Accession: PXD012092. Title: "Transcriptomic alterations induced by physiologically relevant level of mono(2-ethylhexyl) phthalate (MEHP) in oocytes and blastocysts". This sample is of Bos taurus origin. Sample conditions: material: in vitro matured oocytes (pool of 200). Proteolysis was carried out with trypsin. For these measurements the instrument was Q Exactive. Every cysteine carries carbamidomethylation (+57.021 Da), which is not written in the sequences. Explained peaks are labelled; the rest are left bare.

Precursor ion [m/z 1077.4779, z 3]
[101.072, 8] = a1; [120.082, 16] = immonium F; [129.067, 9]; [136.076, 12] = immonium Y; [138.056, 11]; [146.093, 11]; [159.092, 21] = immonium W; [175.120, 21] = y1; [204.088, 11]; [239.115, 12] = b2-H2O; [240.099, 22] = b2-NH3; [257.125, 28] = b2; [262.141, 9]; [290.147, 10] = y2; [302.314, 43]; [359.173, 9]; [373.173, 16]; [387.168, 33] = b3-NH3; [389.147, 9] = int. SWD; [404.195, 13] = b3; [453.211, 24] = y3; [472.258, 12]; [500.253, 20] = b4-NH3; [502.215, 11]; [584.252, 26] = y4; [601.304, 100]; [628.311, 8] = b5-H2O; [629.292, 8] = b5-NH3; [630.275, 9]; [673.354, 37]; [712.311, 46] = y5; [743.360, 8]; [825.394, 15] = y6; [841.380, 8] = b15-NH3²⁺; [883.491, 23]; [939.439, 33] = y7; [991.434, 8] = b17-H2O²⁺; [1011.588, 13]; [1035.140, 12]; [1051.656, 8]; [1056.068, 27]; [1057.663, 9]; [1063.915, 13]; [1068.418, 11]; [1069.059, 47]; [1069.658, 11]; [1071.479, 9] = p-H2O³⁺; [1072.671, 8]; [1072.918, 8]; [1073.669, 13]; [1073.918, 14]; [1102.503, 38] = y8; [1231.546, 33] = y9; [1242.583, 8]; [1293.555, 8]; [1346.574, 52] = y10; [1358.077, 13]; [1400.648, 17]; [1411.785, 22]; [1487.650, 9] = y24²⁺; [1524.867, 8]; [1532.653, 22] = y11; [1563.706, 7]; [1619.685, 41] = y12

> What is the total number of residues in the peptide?
Its length is 26 residues.

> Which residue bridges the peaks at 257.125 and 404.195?
Between the peaks lies a gap of 147.070, matching phenylalanine (F), for which the residue mass is 147.068.

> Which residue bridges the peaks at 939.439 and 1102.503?
For a gap of 163.064, the match is tyrosine (Y), with residue mass 163.063.

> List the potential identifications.
QQFIEYDKNSDGSVSWDEYNIQMYDR
Match confidence: very high, 99%
Next best: none close

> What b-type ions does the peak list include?
b2 and b3.